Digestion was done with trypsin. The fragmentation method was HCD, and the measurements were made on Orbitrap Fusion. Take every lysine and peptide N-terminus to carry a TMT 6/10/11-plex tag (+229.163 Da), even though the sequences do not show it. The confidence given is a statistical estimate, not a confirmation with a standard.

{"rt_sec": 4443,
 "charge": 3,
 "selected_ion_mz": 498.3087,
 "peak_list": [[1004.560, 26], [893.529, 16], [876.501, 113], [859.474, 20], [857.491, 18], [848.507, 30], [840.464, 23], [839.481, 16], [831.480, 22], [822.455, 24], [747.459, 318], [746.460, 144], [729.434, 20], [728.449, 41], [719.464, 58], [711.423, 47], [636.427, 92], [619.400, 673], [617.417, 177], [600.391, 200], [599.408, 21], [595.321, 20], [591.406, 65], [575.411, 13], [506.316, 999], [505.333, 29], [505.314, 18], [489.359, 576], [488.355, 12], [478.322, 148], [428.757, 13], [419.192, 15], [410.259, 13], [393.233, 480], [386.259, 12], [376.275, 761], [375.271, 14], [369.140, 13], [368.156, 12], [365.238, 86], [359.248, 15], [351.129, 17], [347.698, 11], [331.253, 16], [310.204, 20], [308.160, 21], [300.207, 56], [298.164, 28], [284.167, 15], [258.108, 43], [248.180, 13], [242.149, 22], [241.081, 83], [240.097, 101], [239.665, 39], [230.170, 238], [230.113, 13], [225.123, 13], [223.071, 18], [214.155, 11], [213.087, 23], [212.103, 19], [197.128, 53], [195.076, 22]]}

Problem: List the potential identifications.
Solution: YILQEQLK
Probability: 0.99

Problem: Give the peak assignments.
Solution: internal LQ-CO (214.155); internal QE-CO (230.113); whole tag (230.170); internal QE-H2O (240.097); internal LQ (242.149); internal QE (258.108); y1-NH3 (359.248); a1 (365.238); y1 (376.275); b1 (393.233); y5-H2O++ (428.757); a2 (478.322); y2 (489.359); b2 (506.316); a3 (591.406); y3-H2O (599.408); y3-NH3 (600.391); y3 (617.417); b3 (619.400); a4 (719.464); y4-H2O (728.449); y4-NH3 (729.434); y4 (746.460); b4 (747.459); a5 (848.507); y5-NH3 (857.491); b5-NH3 (859.474); b5 (876.501); b6 (1004.560)

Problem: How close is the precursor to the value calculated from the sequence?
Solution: The computed m/z is 498.3095; the error is therefore -1.6 ppm.

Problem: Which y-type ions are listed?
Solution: y1, y2, y3 and y4.

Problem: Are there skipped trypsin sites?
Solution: None were missed.